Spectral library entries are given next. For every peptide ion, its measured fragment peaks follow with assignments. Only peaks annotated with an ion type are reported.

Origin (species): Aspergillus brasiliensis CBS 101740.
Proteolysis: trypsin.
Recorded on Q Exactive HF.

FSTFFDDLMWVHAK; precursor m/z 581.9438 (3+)
120.081 100 immonium F
129.103 10 y1-H2O
159.092 11 immonium W
201.124 12 y2-NH3
207.114 14 a2
209.103 11 int(HA)
217.097 7 b2-H2O
218.151 8 y2
221.128 22 int(TF-CO)
235.106 5 b2
249.124 8 int(TF)
318.145 8 b3-H2O
355.210 23 y3
378.130 8 int(FDD)
423.217 7 int(WVH)
454.277 10 y4
640.357 24 y5
771.395 18 y6
999.512 5 y8
1114.534 11 y9
1261.609 7 y10
ID confidence: firm

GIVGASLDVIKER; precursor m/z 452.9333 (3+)
102.056 11 immonium E
129.102 39 int(VG-CO)
143.118 100 a2
157.096 15 int(VG)
171.113 42 b2
175.119 34 y1
216.098 16 int(GAS)
432.258 14 y3
436.759 14 y7²⁺
480.280 10 y8²⁺
544.310 33 y10²⁺
545.336 24 y4
644.406 28 y5
759.434 56 y6
872.530 14 y7
959.551 15 y8
ID confidence: firm

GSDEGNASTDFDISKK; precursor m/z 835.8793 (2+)
129.102 41 y1-H2O
147.113 24 y1
216.134 30 int(SK)
242.076 78 b3-H2O
245.076 46 int(DE)
260.087 23 b3
362.237 70 y3
389.131 33 b4
475.322 45 y4
614.201 31 b7-NH3
737.410 42 y6
852.441 51 y7
953.504 57 y8
1040.515 100 y9
1111.555 75 y10
1282.614 66 y12
ID confidence: firm